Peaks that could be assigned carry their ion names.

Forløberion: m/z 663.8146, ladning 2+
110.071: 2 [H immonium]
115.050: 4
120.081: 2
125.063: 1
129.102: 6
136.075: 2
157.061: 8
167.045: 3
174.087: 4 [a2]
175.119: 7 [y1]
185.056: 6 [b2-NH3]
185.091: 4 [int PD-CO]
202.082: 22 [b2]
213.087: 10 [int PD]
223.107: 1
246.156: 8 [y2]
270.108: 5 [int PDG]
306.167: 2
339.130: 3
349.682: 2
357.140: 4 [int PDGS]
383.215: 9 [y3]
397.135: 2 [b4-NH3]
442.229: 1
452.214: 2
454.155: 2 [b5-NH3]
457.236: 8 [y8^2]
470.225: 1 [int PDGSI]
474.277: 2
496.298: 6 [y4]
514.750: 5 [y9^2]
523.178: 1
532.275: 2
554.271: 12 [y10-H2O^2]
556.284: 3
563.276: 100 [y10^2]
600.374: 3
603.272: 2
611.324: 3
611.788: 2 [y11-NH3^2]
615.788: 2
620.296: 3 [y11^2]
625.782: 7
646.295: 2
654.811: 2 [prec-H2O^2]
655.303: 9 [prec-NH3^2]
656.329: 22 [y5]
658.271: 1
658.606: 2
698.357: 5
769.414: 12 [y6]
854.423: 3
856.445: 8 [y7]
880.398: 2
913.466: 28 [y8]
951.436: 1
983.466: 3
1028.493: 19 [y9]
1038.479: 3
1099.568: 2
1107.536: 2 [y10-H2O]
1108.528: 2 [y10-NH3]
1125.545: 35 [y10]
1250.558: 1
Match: SNPDGSIC[Carbamidomethyl]LHAR (secure)
Mods: carbamidomethylation on C8
Elemental formula: C53H87N19O19S
Matched intensity: 80%
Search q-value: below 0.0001

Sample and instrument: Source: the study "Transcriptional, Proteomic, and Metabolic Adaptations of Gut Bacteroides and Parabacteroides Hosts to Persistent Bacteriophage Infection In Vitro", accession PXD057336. The peptides result from digestion with trypsin. Fragmentation by HCD; spectra measured on Orbitrap Exploris 480.